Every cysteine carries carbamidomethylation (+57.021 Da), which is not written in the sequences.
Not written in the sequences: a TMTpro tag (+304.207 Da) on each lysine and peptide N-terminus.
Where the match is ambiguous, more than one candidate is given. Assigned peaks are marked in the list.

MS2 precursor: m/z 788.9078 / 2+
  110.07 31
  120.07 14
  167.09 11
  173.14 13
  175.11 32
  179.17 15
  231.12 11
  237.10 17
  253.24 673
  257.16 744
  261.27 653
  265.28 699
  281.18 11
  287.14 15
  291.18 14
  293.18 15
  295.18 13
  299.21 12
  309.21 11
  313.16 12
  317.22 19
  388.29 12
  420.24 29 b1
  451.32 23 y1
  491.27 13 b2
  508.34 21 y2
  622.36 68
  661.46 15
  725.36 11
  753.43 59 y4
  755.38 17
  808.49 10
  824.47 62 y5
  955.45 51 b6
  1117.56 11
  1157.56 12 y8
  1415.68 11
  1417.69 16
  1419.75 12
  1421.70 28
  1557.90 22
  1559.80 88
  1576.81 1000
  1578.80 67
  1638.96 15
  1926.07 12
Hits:
1. DAMMAMNGK, 0.90
Theoretical neutral mass: 1575.8068 Da | Precursor error: -3.7 ppm | Matched intensity: 6% | Bond coverage: 7 of 8 | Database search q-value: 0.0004

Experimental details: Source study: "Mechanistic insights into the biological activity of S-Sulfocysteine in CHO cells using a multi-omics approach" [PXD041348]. The origin of the sample is Cricetulus griseus. Conditions of this sample: run type: fraction series; strain: CHO-K1 GS; material: cells; extract: tryptic peptides, high pH reversed-phase fraction; fraction: fraction 3. Digestion of the proteins employed trypsin. The data come from timsTOF Pro.